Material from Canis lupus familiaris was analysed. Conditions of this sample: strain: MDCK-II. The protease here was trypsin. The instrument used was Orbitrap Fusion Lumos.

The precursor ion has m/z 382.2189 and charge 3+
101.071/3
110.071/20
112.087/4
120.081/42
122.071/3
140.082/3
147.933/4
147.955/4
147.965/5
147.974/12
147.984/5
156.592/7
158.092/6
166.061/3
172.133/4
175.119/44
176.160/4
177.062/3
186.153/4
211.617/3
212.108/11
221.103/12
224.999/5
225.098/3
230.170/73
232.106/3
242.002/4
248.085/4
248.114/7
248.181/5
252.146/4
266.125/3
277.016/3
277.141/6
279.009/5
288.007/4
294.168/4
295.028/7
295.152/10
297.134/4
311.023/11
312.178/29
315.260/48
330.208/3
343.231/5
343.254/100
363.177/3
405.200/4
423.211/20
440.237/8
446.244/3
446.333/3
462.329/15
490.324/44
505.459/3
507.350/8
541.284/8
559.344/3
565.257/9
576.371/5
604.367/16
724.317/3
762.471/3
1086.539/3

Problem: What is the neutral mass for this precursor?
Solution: 1143.635 Da, obtained as 3 × (m/z − 1.00728).

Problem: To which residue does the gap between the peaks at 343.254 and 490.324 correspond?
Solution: Delta = 147.070; match: phenylalanine (F) (residue mass 147.068).

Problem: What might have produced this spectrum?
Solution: [TMT6plex]-LFNTQHR
Match probability: 99%
Could also be: nothing close

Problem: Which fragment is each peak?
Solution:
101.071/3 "immonium Q"
110.071/20 "immonium H"
112.087/4 "immonium R-NH3"
120.081/42 "immonium F"
122.071/3 "unassigned"
140.082/3 "unassigned"
147.933/4 "unassigned"
147.955/4 "unassigned"
147.965/5 "unassigned"
147.974/12 "unassigned"
147.984/5 "unassigned"
156.592/7 "y2^2+"
158.092/6 "y1-NH3"
166.061/3 "unassigned"
172.133/4 "unassigned"
175.119/44 "y1"
176.160/4 "unassigned"
177.062/3 "unassigned"
186.153/4 "unassigned"
211.617/3 "unassigned"
212.108/11 "y3-NH3^2+"
221.103/12 "unassigned"
224.999/5 "unassigned"
225.098/3 "unassigned"
230.170/73 "intact tag"
232.106/3 "unassigned"
242.002/4 "unassigned"
248.085/4 "unassigned"
248.114/7 "unassigned"
248.181/5 "unassigned"
252.146/4 "unassigned"
266.125/3 "int. QH"
277.016/3 "unassigned"
277.141/6 "unassigned"
279.009/5 "unassigned"
288.007/4 "unassigned"
294.168/4 "y2-H2O"
295.028/7 "unassigned"
295.152/10 "y2-NH3"
297.134/4 "unassigned"
311.023/11 "unassigned"
312.178/29 "y2"
315.260/48 "a1"
330.208/3 "unassigned"
343.231/5 "unassigned"
343.254/100 "b1"
363.177/3 "unassigned"
405.200/4 "unassigned"
423.211/20 "y3-NH3"
440.237/8 "y3"
446.244/3 "unassigned"
446.333/3 "unassigned"
462.329/15 "a2"
490.324/44 "b2"
505.459/3 "unassigned"
507.350/8 "unassigned"
541.284/8 "y4"
559.344/3 "unassigned"
565.257/9 "unassigned"
576.371/5 "a3"
604.367/16 "b3"
724.317/3 "unassigned"
762.471/3 "unassigned"
1086.539/3 "unassigned"

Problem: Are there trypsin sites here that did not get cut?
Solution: None present.

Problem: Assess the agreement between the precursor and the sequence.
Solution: Compared with the calculated m/z (382.2190), the error amounts to -0.3 ppm.

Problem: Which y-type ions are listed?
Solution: y1, y2, y3 and y4.

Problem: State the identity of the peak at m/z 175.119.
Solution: The ion y1 gives the peak at m/z 175.119; it corresponds to the last residue (R), charge 1+.